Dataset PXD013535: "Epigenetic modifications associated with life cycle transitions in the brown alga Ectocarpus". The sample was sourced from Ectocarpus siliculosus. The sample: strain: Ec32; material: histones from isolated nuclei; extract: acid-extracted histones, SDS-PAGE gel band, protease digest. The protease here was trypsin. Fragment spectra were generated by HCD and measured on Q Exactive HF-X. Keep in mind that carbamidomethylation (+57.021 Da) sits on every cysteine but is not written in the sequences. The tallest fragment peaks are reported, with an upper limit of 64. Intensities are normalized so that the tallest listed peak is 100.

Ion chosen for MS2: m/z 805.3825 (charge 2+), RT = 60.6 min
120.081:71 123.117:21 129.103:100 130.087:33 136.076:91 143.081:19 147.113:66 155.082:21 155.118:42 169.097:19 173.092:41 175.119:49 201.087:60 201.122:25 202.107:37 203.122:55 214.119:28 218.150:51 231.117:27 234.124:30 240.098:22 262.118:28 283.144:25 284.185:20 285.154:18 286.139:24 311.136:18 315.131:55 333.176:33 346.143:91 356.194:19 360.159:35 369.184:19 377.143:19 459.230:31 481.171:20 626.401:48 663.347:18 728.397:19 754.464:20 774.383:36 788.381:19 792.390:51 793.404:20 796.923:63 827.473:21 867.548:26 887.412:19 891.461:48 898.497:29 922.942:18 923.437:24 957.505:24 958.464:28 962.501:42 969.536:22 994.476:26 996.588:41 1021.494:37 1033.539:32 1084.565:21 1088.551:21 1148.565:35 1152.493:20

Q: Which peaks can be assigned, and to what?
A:
  120.08 Imm-F
  129.10 y(1)-H2O+
  130.09 y(1)-NH3+
  147.11 y(1)+
  173.09 a(2)+
  201.09 b(2)+
  201.12 y(2)-NH3+
  218.15 y(2)+
  315.13 b(3)+
  663.35 y(7)+
  728.40 y(8)-CH4SO+
  774.38 y(8)-H2O+
  792.39 y(8)+
  891.46 y(9)+
  898.50 y(10)-CH4SO+
  962.50 y(10)+
  969.54 y(11)-CH4SO+
  1033.54 y(11)+
  1084.57 y(12)-CH4SO+
  1148.57 y(12)+

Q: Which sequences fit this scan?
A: AENFDAAVEM[Oxidation]AGGLAK
Confidence: 0.99

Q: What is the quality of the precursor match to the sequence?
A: Calculated m/z 805.3800 implies an error of +3.2 ppm.

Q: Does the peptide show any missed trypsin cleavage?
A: Zero missed sites.